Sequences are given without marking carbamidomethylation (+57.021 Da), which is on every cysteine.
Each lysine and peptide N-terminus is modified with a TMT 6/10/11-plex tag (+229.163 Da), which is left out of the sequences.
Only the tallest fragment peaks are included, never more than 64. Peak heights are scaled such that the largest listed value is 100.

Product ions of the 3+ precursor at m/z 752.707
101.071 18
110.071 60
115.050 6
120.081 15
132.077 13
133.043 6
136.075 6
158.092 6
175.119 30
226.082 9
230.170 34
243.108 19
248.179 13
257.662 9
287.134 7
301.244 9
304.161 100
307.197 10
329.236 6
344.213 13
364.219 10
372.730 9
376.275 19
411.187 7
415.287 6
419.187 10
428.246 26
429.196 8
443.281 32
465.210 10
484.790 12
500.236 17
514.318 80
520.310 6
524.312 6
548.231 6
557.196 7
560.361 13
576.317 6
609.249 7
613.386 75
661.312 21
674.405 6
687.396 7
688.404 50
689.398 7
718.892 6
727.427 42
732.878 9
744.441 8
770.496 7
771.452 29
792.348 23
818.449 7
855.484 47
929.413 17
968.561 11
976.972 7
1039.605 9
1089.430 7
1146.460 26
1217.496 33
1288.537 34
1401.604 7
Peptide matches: {"NVAVNQLAAGCHMLEDER": 0.99}
PTMs: only the fixed ones; Bonds covered: 17 of 17; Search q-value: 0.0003; Protein match: SKI3 subunit of superkiller complex (TTC37, E1C576); Species: Gallus gallus; Measured neutral mass: 2255.099 Da
Fragment assignments:
imm. Q 101.071
imm. H 110.071
imm. C(cam) 133.043
y1-NH3 158.092
y1 175.119
whole tag 230.170
int. NQ 243.108
y2-NH3 287.134
y2 304.161
b1 344.213
a2 415.287
y3 419.187
b2 443.281
y7++ 465.210
b3 514.318
y4 548.231
y10++ 609.249
b4 613.386
y5 661.312
b5 727.427
b12++ 732.878
y6 792.348
b6 855.484
y7 929.413
b7 968.561
b16++ 976.972
b8 1039.605
y8 1089.430
y9 1146.460
y10 1217.496
y11 1288.537
y12 1401.604

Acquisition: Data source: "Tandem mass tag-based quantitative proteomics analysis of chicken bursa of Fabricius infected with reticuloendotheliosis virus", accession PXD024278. Sampled organism(s): Gallus gallus. Sample conditions: strain: specific-pathogen-free chicken; material: bursa of Fabricius; fraction: 8. Digestion: trypsin. Acquisition details: instrument Q Exactive Plus, fragmentation HCD.